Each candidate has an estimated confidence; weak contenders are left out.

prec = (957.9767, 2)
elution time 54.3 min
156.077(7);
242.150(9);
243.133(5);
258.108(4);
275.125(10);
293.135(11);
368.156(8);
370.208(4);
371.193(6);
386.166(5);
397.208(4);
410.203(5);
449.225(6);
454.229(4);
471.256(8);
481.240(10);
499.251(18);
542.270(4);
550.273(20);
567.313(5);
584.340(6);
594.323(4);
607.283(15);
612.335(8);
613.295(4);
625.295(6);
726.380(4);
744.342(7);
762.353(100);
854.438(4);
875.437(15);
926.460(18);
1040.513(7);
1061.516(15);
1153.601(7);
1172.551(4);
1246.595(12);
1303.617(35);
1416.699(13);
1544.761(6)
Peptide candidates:
  GALEGALGGQWIPDTGVHH | 99%
Mods: none
Formula: C85H127N25O26
Monoisotopic mass: 1913.9384 Da
Mass error: +0.2 ppm
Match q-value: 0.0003
Observed mass: 1913.939 Da
Fragment matches:
y1	156.08
b3	242.15
LE internal	243.13
EGA internal	258.11
y2-H2O	275.13
y2	293.14
b4	371.19
b5-H2O	410.20
y4	449.23
a6	471.26
b6-H2O	481.24
b6	499.25
y5	550.27
a7	584.34
b7-H2O	594.32
PDTGVH internal	607.28
b7	612.34
b9	726.38
y7-H2O	744.34
y7	762.35
b10	854.44
y8	875.44
b11	1040.51
y9	1061.52
b12	1153.60
y10-NH3	1172.55
y11	1246.60
y12	1303.62
y13	1416.70
y15	1544.76

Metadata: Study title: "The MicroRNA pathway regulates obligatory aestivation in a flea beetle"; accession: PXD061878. Biological source: Psylliodes chrysocephalus. The sample: material: whole body, adult females (pool of 4). The digest was prepared with trypsin. Instrument and fragmentation method: Q Exactive, HCD.